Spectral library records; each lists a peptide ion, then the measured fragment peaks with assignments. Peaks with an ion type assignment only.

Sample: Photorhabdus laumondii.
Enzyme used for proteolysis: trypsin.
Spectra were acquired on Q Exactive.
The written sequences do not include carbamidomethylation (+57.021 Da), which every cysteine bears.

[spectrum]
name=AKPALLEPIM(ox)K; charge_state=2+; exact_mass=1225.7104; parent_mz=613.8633
m/z=86.097, rel=0.047, label=immonium L/I
m/z=129.103, rel=1.000, label=y1-H2O
m/z=147.113, rel=0.049, label=y1
m/z=183.113, rel=0.034, label=b2-NH3
m/z=200.140, rel=0.194, label=b2
m/z=282.181, rel=0.154, label=internal PAL
m/z=294.149, rel=0.078, label=y2
m/z=358.179, rel=0.029, label=internal PIM(ox)
m/z=395.266, rel=0.047, label=internal PALL
m/z=440.287, rel=0.090, label=y4-CH4SO
m/z=482.298, rel=0.126, label=y9-CH4SO^2+
m/z=504.286, rel=0.293, label=y4
m/z=514.297, rel=0.384, label=y9^2+
m/z=524.306, rel=0.055, label=internal PALLE
m/z=578.346, rel=0.023, label=y10^2+
m/z=633.328, rel=0.086, label=y5
m/z=682.415, rel=0.042, label=y6-CH4SO
m/z=746.412, rel=0.128, label=y6
m/z=795.497, rel=0.051, label=y7-CH4SO
m/z=859.497, rel=0.143, label=y7
m/z=866.534, rel=0.039, label=y8-CH4SO
m/z=930.534, rel=0.093, label=y8
m/z=963.588, rel=0.169, label=y9-CH4SO
m/z=1027.587, rel=0.252, label=y9
Confidence in the match: 99%